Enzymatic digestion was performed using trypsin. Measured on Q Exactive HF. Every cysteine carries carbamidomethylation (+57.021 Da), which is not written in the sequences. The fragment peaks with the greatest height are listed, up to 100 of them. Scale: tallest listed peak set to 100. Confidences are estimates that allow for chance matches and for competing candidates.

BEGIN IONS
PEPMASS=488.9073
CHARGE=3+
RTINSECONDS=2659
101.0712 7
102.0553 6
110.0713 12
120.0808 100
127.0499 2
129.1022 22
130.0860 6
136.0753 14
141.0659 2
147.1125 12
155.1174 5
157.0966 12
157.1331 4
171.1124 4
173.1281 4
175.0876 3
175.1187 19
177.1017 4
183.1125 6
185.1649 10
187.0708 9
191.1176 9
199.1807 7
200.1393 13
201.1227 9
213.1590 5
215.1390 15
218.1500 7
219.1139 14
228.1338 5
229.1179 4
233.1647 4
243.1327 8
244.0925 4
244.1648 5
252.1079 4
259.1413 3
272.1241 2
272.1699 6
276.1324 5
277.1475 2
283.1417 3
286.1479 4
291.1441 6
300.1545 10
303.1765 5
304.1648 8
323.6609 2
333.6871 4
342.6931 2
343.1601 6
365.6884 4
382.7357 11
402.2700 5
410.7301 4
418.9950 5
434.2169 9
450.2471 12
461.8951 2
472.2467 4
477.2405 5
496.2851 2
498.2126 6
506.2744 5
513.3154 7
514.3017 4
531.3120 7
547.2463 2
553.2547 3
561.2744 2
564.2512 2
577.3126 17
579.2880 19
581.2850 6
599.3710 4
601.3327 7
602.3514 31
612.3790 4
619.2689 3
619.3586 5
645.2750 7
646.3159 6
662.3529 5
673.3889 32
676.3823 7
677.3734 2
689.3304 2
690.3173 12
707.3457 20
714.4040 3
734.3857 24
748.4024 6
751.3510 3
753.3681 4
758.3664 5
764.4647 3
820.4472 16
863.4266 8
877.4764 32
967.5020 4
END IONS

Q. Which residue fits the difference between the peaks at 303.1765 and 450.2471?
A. The gap is 147.0706, which matches phenylalanine (F), residue mass 147.0684.

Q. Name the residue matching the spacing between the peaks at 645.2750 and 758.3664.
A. The step is 113.0914; leucine or isoleucine (L/I) has residue mass 113.0841 and matches it.

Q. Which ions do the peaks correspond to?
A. 175.1187 (y1); 303.1765 (y2); 450.2471 (y3); 579.2880 (y4); 707.3457 (y5); 967.5020 (y7); 498.2126 (b4); 645.2750 (b5); 758.3664 (b6); 286.1479 (y2-NH3); 561.2744 (y4-H2O); 689.3304 (y5-H2O); 690.3173 (y5-NH3); 183.1125 (b2-CH4SO); 434.2169 (b4-CH4SO); 581.2850 (b5-CH4SO); 219.1139 (a2); 101.0712 (imm(Q)); 102.0553 (imm(E)); 110.0713 (imm(H)); 120.0808 (imm(F))

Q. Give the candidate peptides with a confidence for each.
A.
1. M[+15.9949]VNHFIQEFQR	confident

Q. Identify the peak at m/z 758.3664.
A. The ion observed at m/z 758.3664 is b6. It represents the first 6 residues (MVNHFI), charge 1+.

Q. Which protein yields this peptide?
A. Heat shock 70 kDa protein cognate 4 (100120280, A0A7M7GD64), residues 237 to 247.

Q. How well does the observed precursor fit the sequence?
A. Using the theoretical m/z of 488.9066, one obtains an error of +1.4 ppm.